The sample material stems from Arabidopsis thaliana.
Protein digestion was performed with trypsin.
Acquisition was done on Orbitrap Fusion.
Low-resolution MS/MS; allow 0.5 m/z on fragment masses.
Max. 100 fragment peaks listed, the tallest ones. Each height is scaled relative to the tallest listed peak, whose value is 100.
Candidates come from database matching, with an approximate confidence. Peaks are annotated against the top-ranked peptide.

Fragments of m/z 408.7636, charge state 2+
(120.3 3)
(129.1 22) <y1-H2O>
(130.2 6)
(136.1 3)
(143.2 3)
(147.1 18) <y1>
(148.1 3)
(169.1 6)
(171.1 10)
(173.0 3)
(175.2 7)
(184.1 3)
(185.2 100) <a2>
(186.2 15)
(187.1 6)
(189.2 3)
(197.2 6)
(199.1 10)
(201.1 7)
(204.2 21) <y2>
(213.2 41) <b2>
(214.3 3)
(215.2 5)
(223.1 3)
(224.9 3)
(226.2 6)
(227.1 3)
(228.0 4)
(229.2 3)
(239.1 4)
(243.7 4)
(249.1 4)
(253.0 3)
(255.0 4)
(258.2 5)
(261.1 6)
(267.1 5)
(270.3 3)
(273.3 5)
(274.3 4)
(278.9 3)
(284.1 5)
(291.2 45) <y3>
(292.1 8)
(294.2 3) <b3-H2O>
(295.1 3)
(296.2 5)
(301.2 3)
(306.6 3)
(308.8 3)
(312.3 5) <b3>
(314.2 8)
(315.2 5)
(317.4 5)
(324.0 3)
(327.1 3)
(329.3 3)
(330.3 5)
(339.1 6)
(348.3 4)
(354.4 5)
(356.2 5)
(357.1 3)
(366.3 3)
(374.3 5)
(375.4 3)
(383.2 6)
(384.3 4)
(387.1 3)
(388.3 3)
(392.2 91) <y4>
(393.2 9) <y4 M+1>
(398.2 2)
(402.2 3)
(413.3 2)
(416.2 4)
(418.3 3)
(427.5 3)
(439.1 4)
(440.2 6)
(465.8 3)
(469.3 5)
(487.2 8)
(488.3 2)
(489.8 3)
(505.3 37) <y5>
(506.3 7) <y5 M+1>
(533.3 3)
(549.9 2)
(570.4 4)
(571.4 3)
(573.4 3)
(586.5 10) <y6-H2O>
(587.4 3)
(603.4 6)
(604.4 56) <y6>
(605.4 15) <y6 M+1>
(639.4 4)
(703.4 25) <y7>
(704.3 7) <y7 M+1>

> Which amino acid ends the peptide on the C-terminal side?
Lysine, symbol K.

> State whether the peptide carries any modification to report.
Modifications to report: none.

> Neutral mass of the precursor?
First m/z − 1.00728, then × 2: 815.513 Da.

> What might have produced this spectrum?
IVVITSGK
Match probability: 0.99

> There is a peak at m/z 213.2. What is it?
The m/z 213.2 peak is b2, meaning the first 2 residues (IV), charge 1+.

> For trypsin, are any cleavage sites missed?
No site was missed.